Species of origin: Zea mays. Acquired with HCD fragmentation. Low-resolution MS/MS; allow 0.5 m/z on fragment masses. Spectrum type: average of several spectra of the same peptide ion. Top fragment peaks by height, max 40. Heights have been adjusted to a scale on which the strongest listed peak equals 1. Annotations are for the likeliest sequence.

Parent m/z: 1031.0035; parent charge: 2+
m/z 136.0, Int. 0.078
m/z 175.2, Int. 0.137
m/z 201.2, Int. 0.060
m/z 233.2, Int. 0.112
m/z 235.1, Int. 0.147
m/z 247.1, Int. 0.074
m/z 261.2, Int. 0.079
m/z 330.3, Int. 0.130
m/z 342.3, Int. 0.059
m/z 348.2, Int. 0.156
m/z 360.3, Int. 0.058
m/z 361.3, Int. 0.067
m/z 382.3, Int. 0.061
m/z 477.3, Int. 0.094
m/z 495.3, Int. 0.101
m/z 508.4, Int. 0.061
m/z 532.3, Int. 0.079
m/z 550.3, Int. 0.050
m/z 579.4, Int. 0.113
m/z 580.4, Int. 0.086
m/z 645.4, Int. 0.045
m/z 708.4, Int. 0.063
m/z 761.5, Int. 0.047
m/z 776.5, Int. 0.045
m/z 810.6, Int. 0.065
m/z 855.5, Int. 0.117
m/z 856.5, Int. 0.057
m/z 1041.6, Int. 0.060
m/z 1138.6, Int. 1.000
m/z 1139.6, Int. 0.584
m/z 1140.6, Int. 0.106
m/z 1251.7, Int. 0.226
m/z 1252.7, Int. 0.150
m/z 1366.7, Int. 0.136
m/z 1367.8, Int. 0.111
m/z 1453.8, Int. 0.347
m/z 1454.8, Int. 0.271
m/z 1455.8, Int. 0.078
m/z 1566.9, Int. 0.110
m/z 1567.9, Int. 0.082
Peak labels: 175.2: y1, 233.2: a2, 261.2: b2, 330.3: b3-H2O, 348.2: b3, 361.3: y3, 477.3: b4-H2O, 495.3: b4, 508.4: y4, 579.4: y5, 708.4: y6, 810.6: b7, 855.5: y7, 856.5: y7 13C, 1041.6: y9, 1138.6: y10, 1139.6: y10 13C, 1251.7: y11, 1252.7: y11 13C, 1366.7: y12, 1367.8: y12 13C, 1453.8: y13, 1454.8: y13 13C, 1566.9: y14, 1567.9: y14 13C
Best hit: LFSM[Oxidation]ISDLPSVFEAFADR
Conf.: 99%
Mods: oxidation on M4; Molecular formula: C94H141N21O29S; Calculated monoisotopic mass: 2059.9925 Da; Bond coverage: 14 of 17